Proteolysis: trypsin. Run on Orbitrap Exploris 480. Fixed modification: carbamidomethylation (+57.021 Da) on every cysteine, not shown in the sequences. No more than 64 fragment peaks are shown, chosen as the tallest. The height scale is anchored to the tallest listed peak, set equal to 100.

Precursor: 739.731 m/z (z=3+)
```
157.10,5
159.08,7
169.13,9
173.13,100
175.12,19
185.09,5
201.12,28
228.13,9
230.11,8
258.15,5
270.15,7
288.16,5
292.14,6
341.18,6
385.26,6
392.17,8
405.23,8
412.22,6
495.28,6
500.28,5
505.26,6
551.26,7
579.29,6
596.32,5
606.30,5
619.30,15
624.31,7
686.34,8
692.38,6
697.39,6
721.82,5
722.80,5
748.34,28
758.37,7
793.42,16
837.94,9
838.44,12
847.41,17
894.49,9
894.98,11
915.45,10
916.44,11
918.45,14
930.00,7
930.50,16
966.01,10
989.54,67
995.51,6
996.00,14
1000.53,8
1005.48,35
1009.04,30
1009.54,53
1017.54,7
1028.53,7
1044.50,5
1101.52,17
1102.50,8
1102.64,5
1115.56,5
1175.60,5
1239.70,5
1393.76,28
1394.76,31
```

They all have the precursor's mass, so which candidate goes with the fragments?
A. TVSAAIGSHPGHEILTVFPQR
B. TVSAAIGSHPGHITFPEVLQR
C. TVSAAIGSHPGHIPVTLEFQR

TVSAAIGSHPGHIPVTLEFQR, listed as C.

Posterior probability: 0.99
Identified fragments: 173.13 [a(2)], 989.54 [y(8)], 1009.54 [y(19)^2+ M+1], 1394.76 [y(12) M+1], 1009.04 [y(19)^2+], 1393.76 [y(12)], 201.12 [b(2)], 175.12 [y(1)], 793.42 [y(6)], 838.44 [y(15)^2+ M+1], 894.98 [y(16)^2+ M+1], 837.94 [y(15)^2+], 894.49 [y(16)^2+], 1000.53 [y(19)-NH3^2+], 230.11 [int(SAA)], 405.23 [int(PGHI)], 270.15 [b(3)-H2O], 159.08 [int(SA)], 930.00 [y(17)^2+], 692.38 [y(5)], 579.29 [y(4)], 495.28 [y(8)^2+], 292.14 [int(HPG)], 341.18 [b(4)-H2O], 412.22 [b(5)-H2O], 697.39 [y(12)^2+], 1102.64 [y(9)], 1115.56 [b(12)], 1239.70 [y(10)], 258.15 [int(VSA)], 288.16 [b(3)]